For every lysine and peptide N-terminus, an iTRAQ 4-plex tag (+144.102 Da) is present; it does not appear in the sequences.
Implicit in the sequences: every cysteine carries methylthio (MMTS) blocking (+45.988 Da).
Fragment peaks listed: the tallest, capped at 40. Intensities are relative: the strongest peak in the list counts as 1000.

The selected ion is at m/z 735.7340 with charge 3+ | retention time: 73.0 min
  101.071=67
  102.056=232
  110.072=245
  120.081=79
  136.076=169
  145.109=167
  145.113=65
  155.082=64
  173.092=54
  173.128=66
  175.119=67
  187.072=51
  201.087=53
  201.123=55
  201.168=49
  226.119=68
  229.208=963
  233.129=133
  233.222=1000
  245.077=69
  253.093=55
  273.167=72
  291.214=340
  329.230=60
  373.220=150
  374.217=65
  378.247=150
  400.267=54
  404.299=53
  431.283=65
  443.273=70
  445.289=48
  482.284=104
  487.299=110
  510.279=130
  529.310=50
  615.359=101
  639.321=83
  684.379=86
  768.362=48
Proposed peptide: QTLQSATVEAIEADEAIK, 0.90
Chemical formula: C89[13C]6H161N23[15N]2O34 | Calculated monoisotopic mass: 2204.1780 Da | Error: +1.0 ppm | Explained intensity: 23% | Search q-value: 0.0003
Annotated peaks:
| m/z | ion |
|---|---|
| 101.07 | Imm-Q |
| 102.06 | Imm-E |
| 145.11 | intact tag |
| 273.17 | b1 |
| 291.21 | y1 |
| 374.22 | b2 |
| 404.30 | y2 |
| 487.30 | b3 |
| 615.36 | b4 |
| 684.38 | b5-H2O |

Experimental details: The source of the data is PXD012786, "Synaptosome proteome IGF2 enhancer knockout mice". The sample originates from Mus musculus. Digestion enzyme: trypsin. Instrument: Q Exactive.